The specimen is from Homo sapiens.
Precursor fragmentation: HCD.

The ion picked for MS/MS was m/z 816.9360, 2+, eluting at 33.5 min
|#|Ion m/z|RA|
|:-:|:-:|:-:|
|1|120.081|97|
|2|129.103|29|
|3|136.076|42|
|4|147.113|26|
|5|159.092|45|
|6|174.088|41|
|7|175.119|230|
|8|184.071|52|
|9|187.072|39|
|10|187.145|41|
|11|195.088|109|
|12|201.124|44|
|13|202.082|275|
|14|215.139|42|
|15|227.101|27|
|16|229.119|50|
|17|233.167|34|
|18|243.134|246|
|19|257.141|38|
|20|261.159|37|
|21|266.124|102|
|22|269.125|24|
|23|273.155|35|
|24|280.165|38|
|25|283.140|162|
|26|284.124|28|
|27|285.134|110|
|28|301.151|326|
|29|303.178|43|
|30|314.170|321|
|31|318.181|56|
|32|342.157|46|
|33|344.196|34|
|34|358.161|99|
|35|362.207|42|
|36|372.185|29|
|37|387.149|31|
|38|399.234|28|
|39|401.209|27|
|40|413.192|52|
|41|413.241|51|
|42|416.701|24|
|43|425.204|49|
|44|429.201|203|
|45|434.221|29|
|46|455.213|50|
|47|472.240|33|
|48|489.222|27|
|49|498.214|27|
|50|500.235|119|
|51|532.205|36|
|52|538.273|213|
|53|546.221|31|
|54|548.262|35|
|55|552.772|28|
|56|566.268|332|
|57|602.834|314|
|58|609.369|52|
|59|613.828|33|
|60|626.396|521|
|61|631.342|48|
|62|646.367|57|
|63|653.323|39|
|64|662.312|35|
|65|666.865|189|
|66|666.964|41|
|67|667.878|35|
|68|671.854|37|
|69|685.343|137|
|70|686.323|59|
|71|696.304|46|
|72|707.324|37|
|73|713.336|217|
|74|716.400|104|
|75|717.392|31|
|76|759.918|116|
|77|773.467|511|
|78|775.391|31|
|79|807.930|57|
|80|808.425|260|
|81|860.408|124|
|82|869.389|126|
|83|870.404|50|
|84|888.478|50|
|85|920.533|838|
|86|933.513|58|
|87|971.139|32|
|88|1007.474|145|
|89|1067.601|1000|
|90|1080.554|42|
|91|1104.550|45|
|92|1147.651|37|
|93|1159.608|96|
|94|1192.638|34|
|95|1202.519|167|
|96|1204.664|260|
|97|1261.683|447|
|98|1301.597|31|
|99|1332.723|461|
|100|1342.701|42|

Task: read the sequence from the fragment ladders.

Neutral precursor mass: 1631.857 Da, from m/z 816.9360 at charge 2+.

y ions: C-terminus first, starting mass water plus a proton (19.018):
y1 175.119: +156.101 = R
y2 303.178: +128.059 = Q
y? 626.396: +323.218 = a gap, left open
y? 773.467: +147.071 = F
y? 920.533: +147.066 = F
y? 1067.601: +147.068 = F
y? 1204.664: +137.063 = H
y? 1261.683: +57.019 = G
y? 1332.723: +71.040 = A
Last y -> MH+ (whole peptide): 300.14 = a gap (could be H + Y, or N + W, in either order)

b ions, from the N-terminus, starting at a proton (1.007):
b2 202.082: +201.075 = a gap (could be N + S, in either order)
b3 301.151: +99.069 = V
b4 372.185: +71.034 = A
b6 566.268: +194.083 = a gap (could be G + H, in either order)
b7 713.336: +147.068 = F
b8 860.408: +147.072 = F
b9 1007.474: +147.066 = F

Reading, N- to C-terminus: {201.075}VAGHFFF{323.218}QR (unresolved stretches are given as masses).

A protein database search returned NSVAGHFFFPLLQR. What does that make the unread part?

NS weighs 201.075, for the gap of 201.075.
PLL weighs 323.221, for the gap of 323.218.
The peptide's calculated mass is 1631.857 Da.

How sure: 0.99
Assigned peaks: imm F = 120.081 | a2 = 174.088 | y1 = 175.119 | b2-18 = 184.071 | int GH = 195.088 | b2 = 202.082 | int HF-28 = 257.141 | int AGH = 266.124 | a3 = 273.155 | b3-18 = 283.140 | b3-17 = 284.124 | int HF = 285.134 | b3 = 301.151 | y2 = 303.178 | int GHF = 342.157 | b4 = 372.185 | y3-17 = 399.234 | int AGHF = 413.192 | int GHFF = 489.222 | a6 = 538.273 | b6-18 = 548.262 | b10(2+) = 552.772 | b6 = 566.268 | y9(2+) = 602.834 | y5-17 = 609.369 | y5 = 626.396 | y10(2+) = 631.342 | y11(2+) = 666.865 | a7 = 685.343 | b7-17 = 696.304 | b7 = 713.336 | y12(2+) = 716.400 | y13(2+) = 759.918 | y6 = 773.467 | p-18(2+) = 807.930 | p-17(2+) = 808.425 | b8 = 860.408 | y7 = 920.533 | b9 = 1007.474 | y8 = 1067.601 | y9 = 1204.664 | y10 = 1261.683 | y11 = 1332.723